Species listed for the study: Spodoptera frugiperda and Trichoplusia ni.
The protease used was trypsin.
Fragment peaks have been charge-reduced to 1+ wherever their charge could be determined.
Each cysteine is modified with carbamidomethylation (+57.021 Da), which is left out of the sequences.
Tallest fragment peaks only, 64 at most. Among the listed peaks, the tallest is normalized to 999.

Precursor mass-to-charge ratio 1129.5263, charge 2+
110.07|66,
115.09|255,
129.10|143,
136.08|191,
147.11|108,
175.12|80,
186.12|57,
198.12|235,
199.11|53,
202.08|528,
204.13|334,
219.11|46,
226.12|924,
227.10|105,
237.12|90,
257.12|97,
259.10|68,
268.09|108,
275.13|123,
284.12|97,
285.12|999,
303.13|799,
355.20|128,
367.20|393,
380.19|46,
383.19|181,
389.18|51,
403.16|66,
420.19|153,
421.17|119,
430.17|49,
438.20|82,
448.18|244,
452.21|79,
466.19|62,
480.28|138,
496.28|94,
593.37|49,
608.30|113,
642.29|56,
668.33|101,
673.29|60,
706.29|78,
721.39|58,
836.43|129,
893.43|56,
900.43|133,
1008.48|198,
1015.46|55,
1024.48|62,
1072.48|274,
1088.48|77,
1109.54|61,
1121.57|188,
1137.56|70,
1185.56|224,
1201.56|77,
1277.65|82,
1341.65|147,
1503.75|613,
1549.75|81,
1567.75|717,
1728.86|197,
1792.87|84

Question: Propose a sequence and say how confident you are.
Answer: SNTYPQPEGVLGDCM[Oxidation]LLYGK, probability 99%

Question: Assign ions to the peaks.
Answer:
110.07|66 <unknown>,
115.09|255 <unknown>,
129.10|143 <y1-H2O>,
136.08|191 <Imm-Y>,
147.11|108 <y1>,
175.12|80 <unknown>,
186.12|57 <y2-H2O>,
198.12|235 <internal PQ-CO>,
199.11|53 <internal PE-CO>,
202.08|528 <b2>,
204.13|334 <y2>,
219.11|46 <unknown>,
226.12|924 <internal PQ>,
227.10|105 <internal PE>,
237.12|90 <unknown>,
257.12|97 <unknown>,
259.10|68 <unknown>,
268.09|108 <unknown>,
275.13|123 <a3>,
284.12|97 <internal PEG>,
285.12|999 <b3-H2O>,
303.13|799 <b3>,
355.20|128 <unknown>,
367.20|393 <y3>,
380.19|46 <unknown>,
383.19|181 <internal PEGV>,
389.18|51 <internal YPQ>,
403.16|66 <unknown>,
420.19|153 <unknown>,
421.17|119 <unknown>,
430.17|49 <unknown>,
438.20|82 <unknown>,
448.18|244 <b4-H2O>,
452.21|79 <internal PQPE>,
466.19|62 <unknown>,
480.28|138 <y4>,
496.28|94 <internal PEGVL>,
593.37|49 <y5>,
608.30|113 <internal PQPEGV>,
642.29|56 <unknown>,
668.33|101 <unknown>,
673.29|60 <unknown>,
706.29|78 <unknown>,
721.39|58 <unknown>,
836.43|129 <y7-CH4SO>,
893.43|56 <unknown>,
900.43|133 <y7>,
1008.48|198 <y9-CH4SO>,
1015.46|55 <y8>,
1024.48|62 <unknown>,
1072.48|274 <y9>,
1088.48|77 <unknown>,
1109.54|61 <unknown>,
1121.57|188 <y10-CH4SO>,
1137.56|70 <unknown>,
1185.56|224 <y10>,
1201.56|77 <unknown>,
1277.65|82 <y12-CH4SO>,
1341.65|147 <y12>,
1503.75|613 <y14-CH4SO>,
1549.75|81 <unknown>,
1567.75|717 <y14>,
1728.86|197 <y16-CH4SO>,
1792.87|84 <y16>

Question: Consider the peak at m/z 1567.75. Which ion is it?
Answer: The peak at m/z 1567.75 is assigned to y14, which represents the last 14 residues (PEGVLGDCMLLYGK), charge 1+.

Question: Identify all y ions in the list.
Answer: y1, y2, y3, y4, y5, y7, y8, y9, y10, y12, y14 and y16.

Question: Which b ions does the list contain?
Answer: b2 and b3.

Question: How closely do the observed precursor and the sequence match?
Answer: The mass error is -0.6 ppm, as the calculated m/z is 1129.5270.